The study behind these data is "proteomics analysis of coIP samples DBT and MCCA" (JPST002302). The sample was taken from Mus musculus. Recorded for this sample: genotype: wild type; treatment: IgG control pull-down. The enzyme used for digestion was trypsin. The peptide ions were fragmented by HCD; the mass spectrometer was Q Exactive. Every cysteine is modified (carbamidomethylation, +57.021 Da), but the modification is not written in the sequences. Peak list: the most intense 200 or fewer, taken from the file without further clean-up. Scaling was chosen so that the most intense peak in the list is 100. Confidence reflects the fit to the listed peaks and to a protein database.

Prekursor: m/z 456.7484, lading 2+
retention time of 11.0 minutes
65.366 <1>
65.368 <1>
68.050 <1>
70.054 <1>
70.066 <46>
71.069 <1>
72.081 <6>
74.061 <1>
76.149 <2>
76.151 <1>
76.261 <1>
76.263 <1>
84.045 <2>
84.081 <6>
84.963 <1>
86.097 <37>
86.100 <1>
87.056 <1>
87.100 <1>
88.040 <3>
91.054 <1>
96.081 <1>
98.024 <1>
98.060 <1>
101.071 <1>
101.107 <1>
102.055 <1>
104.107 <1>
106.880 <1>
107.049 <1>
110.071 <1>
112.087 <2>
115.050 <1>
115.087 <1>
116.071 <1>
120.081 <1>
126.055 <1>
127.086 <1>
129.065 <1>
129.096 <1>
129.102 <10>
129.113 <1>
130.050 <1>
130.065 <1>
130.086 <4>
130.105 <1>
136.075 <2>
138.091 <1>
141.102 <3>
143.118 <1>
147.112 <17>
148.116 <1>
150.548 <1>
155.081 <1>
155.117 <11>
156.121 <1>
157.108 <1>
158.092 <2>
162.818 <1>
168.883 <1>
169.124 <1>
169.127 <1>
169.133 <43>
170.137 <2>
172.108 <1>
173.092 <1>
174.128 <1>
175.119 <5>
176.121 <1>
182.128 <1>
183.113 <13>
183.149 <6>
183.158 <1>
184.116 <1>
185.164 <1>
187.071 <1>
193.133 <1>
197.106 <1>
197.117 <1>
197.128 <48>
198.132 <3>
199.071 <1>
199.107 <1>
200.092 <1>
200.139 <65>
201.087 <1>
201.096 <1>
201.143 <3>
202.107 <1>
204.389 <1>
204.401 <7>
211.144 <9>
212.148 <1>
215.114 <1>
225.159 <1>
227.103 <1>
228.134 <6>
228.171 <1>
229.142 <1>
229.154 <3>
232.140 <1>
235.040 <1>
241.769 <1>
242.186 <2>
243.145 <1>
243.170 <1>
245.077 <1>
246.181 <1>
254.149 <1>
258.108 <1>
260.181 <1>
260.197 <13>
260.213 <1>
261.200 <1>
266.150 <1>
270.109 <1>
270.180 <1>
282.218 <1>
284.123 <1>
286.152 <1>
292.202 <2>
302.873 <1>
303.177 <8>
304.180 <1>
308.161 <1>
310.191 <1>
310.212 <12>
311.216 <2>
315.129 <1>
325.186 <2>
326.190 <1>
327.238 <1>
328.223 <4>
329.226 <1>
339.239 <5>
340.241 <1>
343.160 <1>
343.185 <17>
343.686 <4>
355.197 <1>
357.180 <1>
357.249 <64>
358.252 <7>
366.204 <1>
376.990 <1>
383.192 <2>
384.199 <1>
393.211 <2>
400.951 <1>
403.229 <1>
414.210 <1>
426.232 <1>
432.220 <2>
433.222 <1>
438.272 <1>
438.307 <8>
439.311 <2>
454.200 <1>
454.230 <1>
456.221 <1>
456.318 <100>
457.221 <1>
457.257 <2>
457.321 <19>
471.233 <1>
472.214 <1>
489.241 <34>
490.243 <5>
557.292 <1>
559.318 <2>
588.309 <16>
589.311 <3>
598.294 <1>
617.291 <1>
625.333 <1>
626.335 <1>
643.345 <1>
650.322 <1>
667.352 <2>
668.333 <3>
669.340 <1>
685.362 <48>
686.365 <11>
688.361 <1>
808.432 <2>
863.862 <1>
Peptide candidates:
* NLPVGEAGR (0.99)
Modified residues: none
Error: -0.3 ppm
Explained intensity: 56%
Cleavages seen: 7 of 8
Protein: Catalase (Cat, P24270)
Species: Mus musculus
Measured neutral mass: 911.482 Da
Assigned peaks: y1+ (175.119); y2+ (232.140); y3+ (303.177); y4+ (432.220); y5+ (489.241); y6+ (588.309); y7+ (685.362); y7++ (343.185); b2+ (228.134); b3+ (325.186); y1-H2O+ (157.108); y1-NH3+ (158.092); y2-NH3+ (215.114); y3-NH3+ (286.152); y4-H2O+ (414.210); y5-H2O+ (471.233); y5-NH3+ (472.214); y7-H2O+ (667.352); y7-NH3+ (668.333); b3-NH3+ (308.161); a1+ (87.056); a2+ (200.139); internal AG-CO (101.071); internal AG (129.065); internal PV-CO (169.133); internal EA-CO (173.092); internal LP-CO (183.149); internal GE (187.071); internal PV (197.128); internal EA (201.087); internal LP (211.144); internal PVG (254.149); internal GEA (258.108); internal LPV (310.212); internal GEAG (315.129); internal PVGE (383.192); internal PVGEA (454.230); imm(P) (70.066); imm(V) (72.081); imm(E-H2O) (84.045); imm(L/I) (86.097); imm(E) (102.055); imm(R-NH3) (112.087); imm(R) (129.113); imm(P) isotope (71.069); imm(L/I) isotope (87.100); internal PV-CO isotope (170.137); y1+ isotope (176.121); internal PV isotope (198.132); a2+ isotope (201.143); internal LP isotope (212.148); y3+ isotope (304.180); internal LPV isotope (311.216); b3+ isotope (326.190); y7++ isotope (343.686); y4+ isotope (433.222); y5+ isotope (490.243); y6+ isotope (589.311); y7-NH3+ isotope (669.340); y7+ isotope (686.365)